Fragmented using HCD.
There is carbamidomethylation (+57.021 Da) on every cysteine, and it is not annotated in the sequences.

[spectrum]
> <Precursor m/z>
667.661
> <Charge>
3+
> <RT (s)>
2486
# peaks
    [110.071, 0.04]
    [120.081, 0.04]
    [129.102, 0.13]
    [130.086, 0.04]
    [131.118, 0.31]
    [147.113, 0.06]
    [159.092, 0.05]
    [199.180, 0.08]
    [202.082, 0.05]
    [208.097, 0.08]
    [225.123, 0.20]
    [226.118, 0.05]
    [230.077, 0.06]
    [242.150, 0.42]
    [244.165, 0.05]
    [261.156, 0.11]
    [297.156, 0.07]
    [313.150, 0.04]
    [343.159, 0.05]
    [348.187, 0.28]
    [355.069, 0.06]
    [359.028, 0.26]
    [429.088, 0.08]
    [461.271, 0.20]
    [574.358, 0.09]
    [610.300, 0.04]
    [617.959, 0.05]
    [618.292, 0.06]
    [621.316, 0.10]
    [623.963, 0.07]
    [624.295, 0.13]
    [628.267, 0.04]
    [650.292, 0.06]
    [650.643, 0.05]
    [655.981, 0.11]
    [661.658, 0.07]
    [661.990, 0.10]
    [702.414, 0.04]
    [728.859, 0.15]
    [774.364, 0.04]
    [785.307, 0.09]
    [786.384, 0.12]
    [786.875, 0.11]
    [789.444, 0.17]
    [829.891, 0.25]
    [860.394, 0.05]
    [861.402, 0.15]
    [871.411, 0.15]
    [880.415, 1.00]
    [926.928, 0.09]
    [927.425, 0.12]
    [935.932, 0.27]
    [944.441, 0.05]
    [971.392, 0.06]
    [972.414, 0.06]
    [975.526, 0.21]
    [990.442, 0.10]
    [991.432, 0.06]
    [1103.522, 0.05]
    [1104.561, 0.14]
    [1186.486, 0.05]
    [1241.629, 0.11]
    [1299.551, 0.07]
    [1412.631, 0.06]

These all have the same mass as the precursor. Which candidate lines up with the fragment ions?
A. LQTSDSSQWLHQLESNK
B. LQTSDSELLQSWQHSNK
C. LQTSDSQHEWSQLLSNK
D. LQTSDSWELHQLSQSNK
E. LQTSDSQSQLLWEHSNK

Select C (LQTSDSQHEWSQLLSNK). Matches (b and y ions) = 9 for A, 9 for B, 18 for C, 9 for D and 11 for E.

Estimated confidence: 99%
Explained peaks: 110.071 [Imm-H] | 129.102 [y1-18] | 130.086 [y1-17] | 147.113 [y1] | 159.092 [Imm-W] | 202.082 [int SN] | 225.123 [b2-17] | 242.150 [b2] | 261.156 [y2] | 348.187 [y3] | 461.271 [y4] | 574.358 [y5] | 621.316 [y10^2] | 661.658 [p-18^3] | 661.990 [p-17^3] | 702.414 [y6] | 728.859 [y12^2] | 786.384 [y13^2] | 789.444 [y7] | 829.891 [y14^2] | 871.411 [y15-18^2] | 880.415 [y15^2] | 935.932 [y16-17^2] | 944.441 [y16^2] | 975.526 [y8] | 1104.561 [y9] | 1241.629 [y10] | 1299.551 [b11]